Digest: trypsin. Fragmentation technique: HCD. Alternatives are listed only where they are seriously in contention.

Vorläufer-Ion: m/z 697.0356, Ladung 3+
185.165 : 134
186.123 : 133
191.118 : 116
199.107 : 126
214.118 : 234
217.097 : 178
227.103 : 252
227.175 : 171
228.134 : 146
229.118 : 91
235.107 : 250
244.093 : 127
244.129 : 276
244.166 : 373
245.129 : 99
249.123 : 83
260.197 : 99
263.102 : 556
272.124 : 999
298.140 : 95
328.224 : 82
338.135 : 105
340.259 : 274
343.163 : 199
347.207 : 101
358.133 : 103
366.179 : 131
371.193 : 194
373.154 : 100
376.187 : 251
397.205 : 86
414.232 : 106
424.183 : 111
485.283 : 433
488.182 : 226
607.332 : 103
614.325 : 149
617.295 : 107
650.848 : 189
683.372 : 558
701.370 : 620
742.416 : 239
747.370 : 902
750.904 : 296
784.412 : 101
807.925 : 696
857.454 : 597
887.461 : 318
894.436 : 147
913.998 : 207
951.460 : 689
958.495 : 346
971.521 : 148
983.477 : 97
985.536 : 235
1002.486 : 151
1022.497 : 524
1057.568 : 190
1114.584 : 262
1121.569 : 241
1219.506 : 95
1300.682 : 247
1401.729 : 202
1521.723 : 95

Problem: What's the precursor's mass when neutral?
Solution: 2088.085 Da. Working: subtract the proton mass 1.00728 from the m/z, then multiply by 3.

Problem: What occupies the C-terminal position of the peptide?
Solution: R (arginine).

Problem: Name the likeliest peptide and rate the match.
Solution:
- FDLVNVTSVEKDKEPNVR 99%

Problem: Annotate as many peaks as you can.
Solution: 807.925 = y14++, 701.370 = y12++, 857.454 = y7, 263.102 = b2, 485.283 = y4, 958.495 = b9-NH3, 750.904 = y13++, 1114.584 = y9, 376.187 = b3, 235.107 = a2, 1300.682 = y11, 742.416 = y6, 985.536 = y8, 913.998 = y16++, 1401.729 = y12, 650.848 = y11++, 614.325 = y5, 971.521 = y17++, 414.232 = internal-VNVT, 607.332 = y10++
Likely also present: DGVVAGFPM[+15.9949]QDIK (2+, m/z 696.85): 260.197 = y2, 272.124 = b3, 371.193 = b4, 747.370 = y6, 894.436 = y7, 951.460 = y8, 1022.497 = y9, 1121.569 = y10